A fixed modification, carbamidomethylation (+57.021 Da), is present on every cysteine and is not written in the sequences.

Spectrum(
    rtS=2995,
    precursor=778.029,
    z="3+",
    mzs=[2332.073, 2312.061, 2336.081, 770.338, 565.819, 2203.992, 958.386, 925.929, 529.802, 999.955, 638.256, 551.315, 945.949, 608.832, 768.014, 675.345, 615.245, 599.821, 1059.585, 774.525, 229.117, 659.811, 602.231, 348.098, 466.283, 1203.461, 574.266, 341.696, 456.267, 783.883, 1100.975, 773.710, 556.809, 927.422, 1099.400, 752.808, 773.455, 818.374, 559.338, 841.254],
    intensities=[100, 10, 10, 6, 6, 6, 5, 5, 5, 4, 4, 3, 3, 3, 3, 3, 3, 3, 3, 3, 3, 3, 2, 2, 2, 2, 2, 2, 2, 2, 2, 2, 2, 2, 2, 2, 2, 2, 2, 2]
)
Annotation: 456.27 b8-H2O 2+; 529.80 b9 2+; 556.81 b10-NH3 2+; 599.82 b11-H2O 2+; 602.23 y10 2+; 608.83 b11 2+; 770.34 y6; 925.93 b16 2+; 1099.40 y9-NH3; 1203.46 y10; 2203.99 y19; 2332.07 precursor
Peptide call: KFDKPTIVEASCGECQFGMK
Probability correct: 0.90
Modified residues: only the fixed ones; Elemental formula: C100H158N26O32S3; Bonds covered: 6 of 19; Protein match: Glutaminyl-tRNA synthetase (Fjoh_1741, A5FJ48)

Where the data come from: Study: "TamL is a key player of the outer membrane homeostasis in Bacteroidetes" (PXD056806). Species sampled: Flavobacterium johnsoniae. Recorded for this sample: medium: CYE medium. Digestion enzyme: trypsin. Spectra from timsTOF Pro.